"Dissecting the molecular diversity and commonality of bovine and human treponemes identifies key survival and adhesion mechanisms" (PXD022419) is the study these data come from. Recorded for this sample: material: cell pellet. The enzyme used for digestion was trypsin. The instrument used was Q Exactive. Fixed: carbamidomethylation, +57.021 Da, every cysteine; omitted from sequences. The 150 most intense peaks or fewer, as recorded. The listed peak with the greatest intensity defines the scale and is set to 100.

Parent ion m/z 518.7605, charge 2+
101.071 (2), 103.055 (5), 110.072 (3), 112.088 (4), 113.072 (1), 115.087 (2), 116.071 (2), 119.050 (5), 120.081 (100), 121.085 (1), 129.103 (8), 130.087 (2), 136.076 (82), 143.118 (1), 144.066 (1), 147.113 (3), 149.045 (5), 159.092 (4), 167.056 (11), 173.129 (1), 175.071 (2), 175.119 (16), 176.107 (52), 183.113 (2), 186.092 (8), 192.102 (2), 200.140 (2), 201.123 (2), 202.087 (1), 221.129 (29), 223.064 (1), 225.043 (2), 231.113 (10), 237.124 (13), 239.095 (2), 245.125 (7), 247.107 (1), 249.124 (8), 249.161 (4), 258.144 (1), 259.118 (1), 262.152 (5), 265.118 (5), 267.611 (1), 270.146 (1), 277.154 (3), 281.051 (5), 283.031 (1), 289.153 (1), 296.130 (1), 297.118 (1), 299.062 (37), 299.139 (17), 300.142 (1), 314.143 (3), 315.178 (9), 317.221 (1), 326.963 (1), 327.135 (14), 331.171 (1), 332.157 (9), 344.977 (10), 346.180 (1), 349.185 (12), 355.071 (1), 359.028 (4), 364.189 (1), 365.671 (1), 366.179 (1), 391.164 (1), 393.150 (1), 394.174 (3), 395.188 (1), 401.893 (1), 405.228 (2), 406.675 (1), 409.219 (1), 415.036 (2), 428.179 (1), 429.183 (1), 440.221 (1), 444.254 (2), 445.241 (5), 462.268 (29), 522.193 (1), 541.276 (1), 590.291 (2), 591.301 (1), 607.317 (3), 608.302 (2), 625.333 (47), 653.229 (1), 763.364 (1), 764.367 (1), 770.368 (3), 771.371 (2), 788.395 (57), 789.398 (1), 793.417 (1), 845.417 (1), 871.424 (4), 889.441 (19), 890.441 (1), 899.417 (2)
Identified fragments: y1 +R = 175.119 | y2 +S = 262.152 | y3 +S = 349.185 | y4 +L = 462.268 | y5 +Y = 625.333 | y6 +Y = 788.395 | y7 +T = 889.441 | b2 +FT = 249.124 | y2-NH3 = 245.125 | y3-H2O = 331.171 | y3-NH3 = 332.157 | y4-H2O = 444.254 | y4-NH3 = 445.241 | y5-H2O = 607.317 | y5-NH3 = 608.302 | b2-H2O = 231.113 | b3-H2O = 394.174 | a2 = 221.129 | int. LS-CO = 173.129 | int. SS = 175.071 | int. LS-H2O = 183.113 | int. LS = 201.123 | int. TY-CO = 237.124 | int. TY-H2O = 247.107 | int. YL-CO = 249.161 | int. TY = 265.118 | int. YL = 277.154 | int. YY-CO = 299.139 | int. YY = 327.135 | int. YLS-H2O = 346.180 | int. YLS = 364.189 | int. YYL = 440.221 | immonium R-NH3 = 112.088 | immonium F = 120.081 | immonium Y = 136.076 | immonium F M+1 = 121.085 | int. YY-CO M+1 = 300.142 | y6 M+1 = 789.398 | y7 M+1 = 890.441
Possible identities:
1) FTYYLSSR, 99%
Elemental formula: C49H69N11O14 | Calculated mass: 1035.5025 Da | Mass error: +3.8 ppm | Share of listed intensity explained: 69% | Cleavages seen: 7 of 7 | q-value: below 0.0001 | Order not fixed by the main ion series: none